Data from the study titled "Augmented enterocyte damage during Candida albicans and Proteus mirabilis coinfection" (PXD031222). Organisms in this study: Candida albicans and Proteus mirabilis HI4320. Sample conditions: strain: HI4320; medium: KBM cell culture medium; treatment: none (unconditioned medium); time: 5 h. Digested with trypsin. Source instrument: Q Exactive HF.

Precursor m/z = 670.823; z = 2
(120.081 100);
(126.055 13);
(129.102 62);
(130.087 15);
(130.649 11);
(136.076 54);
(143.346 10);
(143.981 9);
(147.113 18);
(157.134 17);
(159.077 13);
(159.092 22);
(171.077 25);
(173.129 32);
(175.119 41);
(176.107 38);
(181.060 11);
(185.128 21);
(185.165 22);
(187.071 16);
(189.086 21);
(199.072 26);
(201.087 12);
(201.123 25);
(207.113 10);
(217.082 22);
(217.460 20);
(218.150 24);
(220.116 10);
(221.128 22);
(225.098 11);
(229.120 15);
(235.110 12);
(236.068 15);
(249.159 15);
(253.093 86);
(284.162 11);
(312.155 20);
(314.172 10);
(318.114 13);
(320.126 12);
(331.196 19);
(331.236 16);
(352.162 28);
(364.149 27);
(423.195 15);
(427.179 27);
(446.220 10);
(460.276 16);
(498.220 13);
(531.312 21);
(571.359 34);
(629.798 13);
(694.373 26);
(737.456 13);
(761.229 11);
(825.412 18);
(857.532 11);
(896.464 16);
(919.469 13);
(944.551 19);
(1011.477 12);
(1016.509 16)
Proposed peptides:
1. ESIDAMYAELAK (99%)
PTMs: none
Cleavages seen: 10 of 11
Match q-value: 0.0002
Species: Proteus mirabilis
Neutral mass: 1339.631 Da
Order not shown by the fragments: E1-S2
Ion assignments:
(120.081 100) <unknown>;
(126.055 13) <unknown>;
(129.102 62) <y1-18>;
(130.087 15) <y1-17>;
(130.649 11) <unknown>;
(136.076 54) <Y immonium>;
(143.346 10) <unknown>;
(143.981 9) <unknown>;
(147.113 18) <y1>;
(157.134 17) <unknown>;
(159.077 13) <unknown>;
(159.092 22) <unknown>;
(171.077 25) <unknown>;
(173.129 32) <unknown>;
(175.119 41) <unknown>;
(176.107 38) <unknown>;
(181.060 11) <unknown>;
(185.128 21) <unknown>;
(185.165 22) <unknown>;
(187.071 16) <unknown>;
(189.086 21) <a2>;
(199.072 26) <b2-18>;
(201.087 12) <unknown>;
(201.123 25) <y2-17>;
(207.113 10) <unknown>;
(217.082 22) <b2>;
(217.460 20) <unknown>;
(218.150 24) <y2>;
(220.116 10) <unknown>;
(221.128 22) <unknown>;
(225.098 11) <unknown>;
(229.120 15) <unknown>;
(235.110 12) <unknown>;
(236.068 15) <unknown>;
(249.159 15) <unknown>;
(253.093 86) <unknown>;
(284.162 11) <unknown>;
(312.155 20) <b3-18>;
(314.172 10) <AEL internal>;
(318.114 13) <DAM internal>;
(320.126 12) <unknown>;
(331.196 19) <unknown>;
(331.236 16) <y3>;
(352.162 28) <unknown>;
(364.149 27) <YAE internal>;
(423.195 15) <unknown>;
(427.179 27) <b4-18>;
(446.220 10) <unknown>;
(460.276 16) <y4>;
(498.220 13) <b5-18>;
(531.312 21) <y5>;
(571.359 34) <unknown>;
(629.798 13) <unknown>;
(694.373 26) <y6>;
(737.456 13) <unknown>;
(761.229 11) <unknown>;
(825.412 18) <y7>;
(857.532 11) <unknown>;
(896.464 16) <y8>;
(919.469 13) <unknown>;
(944.551 19) <unknown>;
(1011.477 12) <y9>;
(1016.509 16) <unknown>